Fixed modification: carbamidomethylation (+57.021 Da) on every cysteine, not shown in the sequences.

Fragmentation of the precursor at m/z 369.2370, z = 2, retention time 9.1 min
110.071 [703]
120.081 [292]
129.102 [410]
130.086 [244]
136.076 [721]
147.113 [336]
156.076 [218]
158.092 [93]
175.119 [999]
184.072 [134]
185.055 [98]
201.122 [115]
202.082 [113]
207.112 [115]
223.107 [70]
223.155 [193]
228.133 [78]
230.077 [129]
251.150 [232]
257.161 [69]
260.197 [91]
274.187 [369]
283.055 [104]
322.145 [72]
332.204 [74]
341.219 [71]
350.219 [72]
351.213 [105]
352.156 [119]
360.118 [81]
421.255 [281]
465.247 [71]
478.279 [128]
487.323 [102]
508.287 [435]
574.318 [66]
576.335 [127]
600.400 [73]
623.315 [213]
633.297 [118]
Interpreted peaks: 147.113 (y1); 260.197 (y2); 487.323 (y5); 251.150 (b2); 350.219 (b3); 478.279 (b5); 129.102 (y1-H2O); 130.086 (y1-NH3); 332.204 (b3-H2O); 223.155 (a2); 228.133 (VGA internal); 341.219 (LVGA internal); 110.071 (imm H)
What it could be:
* HLVGALK - 0.98
Modified residues: none | Monoisotopic mass: 736.4596 Da | Specificity: one end was not made by the enzyme | Order not shown by the fragments: H1-L2, G4-A5

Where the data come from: Source organism: Arabidopsis thaliana. Cleaved with trypsin. Spectra from LTQ, fragmentation method HCD.